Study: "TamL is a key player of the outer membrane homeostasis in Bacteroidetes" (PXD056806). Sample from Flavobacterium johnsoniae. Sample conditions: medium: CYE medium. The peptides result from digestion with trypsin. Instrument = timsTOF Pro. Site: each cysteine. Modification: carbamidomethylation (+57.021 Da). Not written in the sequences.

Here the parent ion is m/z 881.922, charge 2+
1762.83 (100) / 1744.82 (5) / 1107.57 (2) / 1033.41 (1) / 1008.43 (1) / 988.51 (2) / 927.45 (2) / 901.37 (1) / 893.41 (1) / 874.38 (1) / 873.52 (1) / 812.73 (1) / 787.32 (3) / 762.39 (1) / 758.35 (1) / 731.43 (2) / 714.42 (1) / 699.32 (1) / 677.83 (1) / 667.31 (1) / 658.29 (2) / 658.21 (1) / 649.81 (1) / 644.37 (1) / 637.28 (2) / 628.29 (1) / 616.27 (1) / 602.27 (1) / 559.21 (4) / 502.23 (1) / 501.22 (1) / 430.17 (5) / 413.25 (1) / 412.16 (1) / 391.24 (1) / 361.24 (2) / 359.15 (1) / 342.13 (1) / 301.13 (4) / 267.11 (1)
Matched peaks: 1762.83: precursor; 430.17: b(3); 559.21: b(4); 301.13: b(2); 787.32: b(6); 658.29: b(5); 361.24: y(3); 731.43: y(6); 637.28: b(10) 2+; 901.37: b(7); 412.16: b(3)-H2O
Match: HYEEVENMLQETLK
Match confidence: firm, 99%
Other contenders: -
Molecular formula: C76H119N19O27S
Matched intensity: 76%
Bond coverage: 9 of 13
Neutral mass: 1761.829 Da
Residues the ladder does not order: H1-Y2, L9-Q10, T12-K14